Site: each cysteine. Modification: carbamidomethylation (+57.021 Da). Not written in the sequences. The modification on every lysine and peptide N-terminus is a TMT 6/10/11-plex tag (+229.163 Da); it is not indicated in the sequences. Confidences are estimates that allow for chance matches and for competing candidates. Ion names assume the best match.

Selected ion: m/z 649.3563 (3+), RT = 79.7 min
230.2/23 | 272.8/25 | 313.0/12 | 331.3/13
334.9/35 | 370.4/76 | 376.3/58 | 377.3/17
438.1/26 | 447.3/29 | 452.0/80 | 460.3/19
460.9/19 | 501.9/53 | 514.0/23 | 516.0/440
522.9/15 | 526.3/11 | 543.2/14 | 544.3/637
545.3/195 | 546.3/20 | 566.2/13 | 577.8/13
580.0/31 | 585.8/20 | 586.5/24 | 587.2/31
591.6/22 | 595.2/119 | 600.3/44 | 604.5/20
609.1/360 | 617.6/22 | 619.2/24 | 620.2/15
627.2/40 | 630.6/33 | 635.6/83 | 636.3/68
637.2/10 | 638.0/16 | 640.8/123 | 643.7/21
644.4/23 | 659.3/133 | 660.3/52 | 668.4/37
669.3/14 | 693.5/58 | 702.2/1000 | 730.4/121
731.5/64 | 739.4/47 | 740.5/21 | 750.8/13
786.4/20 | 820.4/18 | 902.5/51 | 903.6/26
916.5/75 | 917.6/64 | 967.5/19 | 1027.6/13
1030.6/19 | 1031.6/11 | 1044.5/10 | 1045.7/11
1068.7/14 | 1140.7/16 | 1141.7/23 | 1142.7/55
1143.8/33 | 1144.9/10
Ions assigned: 272.8 is y3²⁺; 334.9 is b4²⁺; 376.3 is y1; 377.3 is y1 isotope; 447.3 is y2; 452.0 is b6²⁺; 516.0 is b7²⁺; 544.3 is y3; 545.3 is y3 isotope; 604.5 is y8²⁺; 609.1 is b8²⁺; 635.6 is b9-H2O²⁺; 644.4 is b9²⁺; 659.3 is y4; 660.3 is y4 isotope; 668.4 is b4; 669.3 is b4 isotope; 702.2 is b10²⁺; 730.4 is y5; 731.5 is y5 isotope; 739.4 is b5; 740.5 is b5 isotope; 902.5 is b6; 903.6 is b6 isotope; 916.5 is y6
Top candidate: VTTHAYQWADPAK
Match probability: 99%
Other contenders: n/a
Monoisotopic mass: 1945.0463 Da | Mass error: +0.4 ppm | Backbone bonds with an ion: 9 of 12 | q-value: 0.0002 | Neutral mass: 1945.047 Da | Stretches of unproven order: V1-H4

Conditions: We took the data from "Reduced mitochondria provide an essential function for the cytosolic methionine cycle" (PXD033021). Sample origin: Paratrimastix pyriformis. Experimental condition: material: cells; tmt channels: differential centrifugation subcellular fractions (LOPIT). The protease here was trypsin. Mass spectrometer: Orbitrap Fusion. Fragmentation method: CID. Low-resolution MS/MS; allow 0.5 m/z on fragment masses.